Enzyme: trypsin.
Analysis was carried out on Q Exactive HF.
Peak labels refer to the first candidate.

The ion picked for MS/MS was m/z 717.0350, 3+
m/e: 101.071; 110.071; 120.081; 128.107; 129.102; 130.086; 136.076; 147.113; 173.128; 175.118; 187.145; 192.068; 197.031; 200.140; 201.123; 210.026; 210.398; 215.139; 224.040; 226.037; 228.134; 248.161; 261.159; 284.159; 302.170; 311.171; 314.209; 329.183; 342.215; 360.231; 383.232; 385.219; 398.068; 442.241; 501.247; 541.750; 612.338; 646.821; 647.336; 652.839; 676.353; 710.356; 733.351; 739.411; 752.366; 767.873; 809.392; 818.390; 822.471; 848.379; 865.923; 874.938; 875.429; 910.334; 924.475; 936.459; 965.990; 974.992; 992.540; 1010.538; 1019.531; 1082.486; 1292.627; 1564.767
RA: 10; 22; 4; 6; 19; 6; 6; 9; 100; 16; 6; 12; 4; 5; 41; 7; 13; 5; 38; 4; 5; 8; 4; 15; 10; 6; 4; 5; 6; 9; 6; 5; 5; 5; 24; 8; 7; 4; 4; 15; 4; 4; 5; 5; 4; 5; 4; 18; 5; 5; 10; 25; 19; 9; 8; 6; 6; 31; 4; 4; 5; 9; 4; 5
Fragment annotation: y1+ (147.113), y2+ (248.161), y3+ (385.219), y4+ (442.241), y6+ (752.366), y9+ (1019.531), y11++ (652.839), y12++ (710.356), y13++ (767.873), y14++ (818.390), y15++ (874.938), y16++ (924.475), y17++ (974.992), b2+ (201.123), b3+ (302.170), y1-H2O+ (129.102), y1-NH3+ (130.086), y14-H2O++ (809.392), y15-H2O++ (865.923), y17-H2O++ (965.990), b3-H2O+ (284.159), b4-H2O+ (383.232), a2+ (173.128), internal-LT-CO (187.145), internal-LT (215.139), internal-TVL (314.209), imm(H) (110.071), imm(F) (120.081), imm(Y) (136.076)
Proposed peptide: TVTVLTDDERPAVFYGHTK [0.95]; alternatively TVTVITDDERPAVFYGHTK [0.05]
I/L variants: identical fragment masses.
Modified residues: none | Calculated monoisotopic mass: 2148.0851 Da | Error: -0.9 ppm | Intensity explained: 59% | Cleavages seen: 13 of 18 | Neutral mass: 2148.083 Da